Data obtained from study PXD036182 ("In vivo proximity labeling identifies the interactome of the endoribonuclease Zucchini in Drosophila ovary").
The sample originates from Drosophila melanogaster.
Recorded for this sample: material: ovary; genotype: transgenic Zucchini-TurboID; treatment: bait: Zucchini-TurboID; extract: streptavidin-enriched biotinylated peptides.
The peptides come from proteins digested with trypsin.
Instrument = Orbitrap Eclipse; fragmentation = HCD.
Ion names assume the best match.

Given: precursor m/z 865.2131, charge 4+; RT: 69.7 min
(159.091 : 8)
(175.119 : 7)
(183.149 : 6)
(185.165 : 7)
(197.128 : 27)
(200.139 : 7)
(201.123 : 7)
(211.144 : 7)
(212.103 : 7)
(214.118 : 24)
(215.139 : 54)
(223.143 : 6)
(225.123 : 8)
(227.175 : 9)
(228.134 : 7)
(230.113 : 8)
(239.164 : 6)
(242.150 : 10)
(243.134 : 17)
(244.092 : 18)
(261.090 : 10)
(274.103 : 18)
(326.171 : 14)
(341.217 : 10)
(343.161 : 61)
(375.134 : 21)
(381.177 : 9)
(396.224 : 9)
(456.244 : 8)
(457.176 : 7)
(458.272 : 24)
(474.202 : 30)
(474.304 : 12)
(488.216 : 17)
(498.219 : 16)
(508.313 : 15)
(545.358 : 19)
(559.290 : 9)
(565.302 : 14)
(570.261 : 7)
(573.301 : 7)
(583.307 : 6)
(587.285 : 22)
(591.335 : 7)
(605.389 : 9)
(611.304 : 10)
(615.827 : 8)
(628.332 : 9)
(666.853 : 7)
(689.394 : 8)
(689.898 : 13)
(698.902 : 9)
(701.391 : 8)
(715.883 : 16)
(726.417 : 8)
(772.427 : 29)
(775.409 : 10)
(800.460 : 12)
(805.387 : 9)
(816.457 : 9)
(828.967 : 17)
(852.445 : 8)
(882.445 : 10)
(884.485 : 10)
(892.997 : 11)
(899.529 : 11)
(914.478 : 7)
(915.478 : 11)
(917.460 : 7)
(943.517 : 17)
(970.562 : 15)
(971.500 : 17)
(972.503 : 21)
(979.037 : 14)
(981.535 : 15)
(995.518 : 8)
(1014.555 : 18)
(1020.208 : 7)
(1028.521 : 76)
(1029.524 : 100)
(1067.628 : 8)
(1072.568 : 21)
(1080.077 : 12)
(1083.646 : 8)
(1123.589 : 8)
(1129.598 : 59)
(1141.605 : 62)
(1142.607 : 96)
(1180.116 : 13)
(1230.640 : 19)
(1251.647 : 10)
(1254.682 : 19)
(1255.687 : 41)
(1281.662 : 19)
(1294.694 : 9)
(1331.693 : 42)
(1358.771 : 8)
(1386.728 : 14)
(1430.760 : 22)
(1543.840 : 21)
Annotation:
* 175.12 = y1
* 474.30 = y4
* 775.41 = y6
* 1129.60 = y9
* 565.30 = y9++
* 1230.64 = y10
* 615.83 = y10++
* 1331.69 = y11
* 1430.76 = y12
* 715.88 = y12++
* 1543.84 = y13
* 772.43 = y13++
* 828.97 = y14++
* 893.00 = y15++
* 943.52 = y16++
* 979.04 = y17++
* 1080.08 = y19++
* 1180.12 = y21++
* 1294.69 = y23++
* 981.54 = y26+++
* 1072.57 = y29+++
* 243.13 = b2
* 971.50 = b9
* 995.52 = b27+++
* 884.49 = y15-NH3++
* 225.12 = b2-H2O
* 326.17 = b3-H2O
* 498.22 = b5-H2O
* 611.30 = b6-H2O
* 852.45 = b8-H2O
* 1281.66 = b12-H2O
* 215.14 = a2
* 274.10 = int TGD
* 456.24 = int TPEK
* 159.09 = imm W
* 972.50 = b9 13C
Matches:
1) ELTGDIQLTKAEMAATQILVTTPEKWDVVTR (0.99)
Mods: none
Calculated monoisotopic mass: 3456.8174 Da
Precursor error: +1.7 ppm
Explained intensity: 36%
Cleavages seen: 18 of 30
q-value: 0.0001
Protein: Obelus (obe, Q9VF56)
Species: Drosophila melanogaster
Precursor neutral mass: 3456.823 Da
Stretches of unproven order: E1-L2, T3-D5, I6-L8, A11-E12, M13-A14, P23-K25, W26-D27, V28-T30
Likely interfering peptide: VNEMIIGGGMAFTFLK, 2+, precursor 864.44. Ions: b2 214.12, b3 343.16, b4 474.20, y4 508.31, b5 587.29, y6 726.42, y8 914.48, y10 1028.52, y11 1141.61, y12 1254.68